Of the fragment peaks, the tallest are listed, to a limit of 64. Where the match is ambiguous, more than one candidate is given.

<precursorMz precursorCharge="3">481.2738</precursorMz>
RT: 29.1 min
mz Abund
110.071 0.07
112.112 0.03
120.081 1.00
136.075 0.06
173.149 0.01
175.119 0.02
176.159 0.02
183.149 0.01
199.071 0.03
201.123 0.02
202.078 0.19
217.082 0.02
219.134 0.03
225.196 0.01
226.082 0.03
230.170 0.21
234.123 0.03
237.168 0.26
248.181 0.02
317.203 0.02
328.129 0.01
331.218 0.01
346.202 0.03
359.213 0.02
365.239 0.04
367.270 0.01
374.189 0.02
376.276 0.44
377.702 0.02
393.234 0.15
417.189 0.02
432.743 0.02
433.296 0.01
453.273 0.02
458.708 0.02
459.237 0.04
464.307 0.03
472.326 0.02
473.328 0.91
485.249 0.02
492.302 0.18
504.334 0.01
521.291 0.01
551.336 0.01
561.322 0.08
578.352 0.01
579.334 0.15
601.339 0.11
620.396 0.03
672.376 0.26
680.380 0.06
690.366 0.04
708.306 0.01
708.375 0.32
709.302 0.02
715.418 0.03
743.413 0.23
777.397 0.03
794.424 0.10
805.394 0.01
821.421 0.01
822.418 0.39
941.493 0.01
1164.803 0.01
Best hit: (tmt)-YVSENFPK(tmt) [very strong]
PTMs: a TMT 6/10/11-plex tag on the N-terminus and a TMT 6/10/11-plex tag on K8; Chemical formula: C62[13C]8H106N12[15N]2O18; Monoisotopic mass: 1440.8019 Da; Precursor error: -1.6 ppm; Matched intensity: 75%; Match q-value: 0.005; Measured neutral mass: 1440.800 Da
Labelled peaks:
m/z 376.276: y1
m/z 473.328: y2
m/z 237.168: y2^2+
m/z 620.396: y3
m/z 393.234: b1
m/z 492.302: b2
m/z 579.334: b3
m/z 708.375: b4
m/z 822.418: b5
m/z 359.213: y4-17^2+
m/z 561.322: b3-18
m/z 690.366: b4-18
m/z 805.394: b5-17
m/z 365.239: a1
m/z 464.307: a2
m/z 551.336: a3
m/z 680.380: a4
m/z 794.424: a5
m/z 199.071: SE-18 internal
m/z 217.082: SE internal
m/z 120.081: imm. F
m/z 136.075: imm. Y
m/z 230.170: intact tag

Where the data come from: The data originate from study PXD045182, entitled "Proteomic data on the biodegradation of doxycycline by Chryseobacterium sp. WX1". The sample analysed here came from Chryseobacterium sp. P567. The sample: strain: WX1; material: cells; time: 24 h; medium: doxycycline degradation medium. Enzyme used for proteolysis: trypsin. Mass spectrometer: Orbitrap Exploris 480. Fragmentation method: HCD.